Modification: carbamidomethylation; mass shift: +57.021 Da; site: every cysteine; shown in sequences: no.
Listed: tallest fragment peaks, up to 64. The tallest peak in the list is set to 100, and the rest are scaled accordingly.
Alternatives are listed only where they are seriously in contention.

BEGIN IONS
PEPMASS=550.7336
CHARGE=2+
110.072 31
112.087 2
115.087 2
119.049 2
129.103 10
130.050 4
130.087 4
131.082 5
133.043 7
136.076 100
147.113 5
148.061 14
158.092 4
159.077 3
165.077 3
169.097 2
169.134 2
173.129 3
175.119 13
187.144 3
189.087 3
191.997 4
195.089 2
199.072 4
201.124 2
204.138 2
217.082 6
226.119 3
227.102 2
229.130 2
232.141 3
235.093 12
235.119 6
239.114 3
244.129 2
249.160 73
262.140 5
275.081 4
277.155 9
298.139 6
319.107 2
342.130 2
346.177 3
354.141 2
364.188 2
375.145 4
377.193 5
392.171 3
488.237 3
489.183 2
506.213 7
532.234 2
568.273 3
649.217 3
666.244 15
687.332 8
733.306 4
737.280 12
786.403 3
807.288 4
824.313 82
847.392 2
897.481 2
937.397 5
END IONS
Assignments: 112.087 -> imm. R-NH3; 131.082 -> internal SA-CO; 133.043 -> imm. C(cam); 136.076 -> imm. Y; 158.092 -> y1-NH3; 159.077 -> internal SA; 173.129 -> internal IS-CO; 175.119 -> y1; 201.124 -> internal IS; 232.141 -> y2; 249.160 -> a2; 275.081 -> internal CN; 277.155 -> b2; 319.107 -> internal SAC; 346.177 -> b3-H2O; 364.188 -> b3; 375.145 -> y3-NH3; 392.171 -> y3; 489.183 -> y4-NH3; 506.213 -> y4; 649.217 -> y5-NH3; 666.244 -> y5; 737.280 -> y6; 807.288 -> y7-NH3; 824.313 -> y7; 937.397 -> y8
Best candidate: YISACNCGR, probability 99%
PTMs: only the fixed ones | Calculated mass: 1099.4539 Da | Intensity explained: 68% | Cleavages seen: 8 of 8 | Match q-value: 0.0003 | Measured neutral mass: 1099.453 Da | Order not fixed by the main ion series: none

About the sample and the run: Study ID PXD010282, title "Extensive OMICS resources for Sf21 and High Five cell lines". The study covers Spodoptera frugiperda and Trichoplusia ni. The sample: strain: Sf21; material: cells; extract: tryptic peptides, high pH reversed-phase prefractionated; method: MaxQuant Andromeda peak list, HCD FTMS. The digestion used trypsin. Charge deconvolution was applied to those fragments whose charge was readable.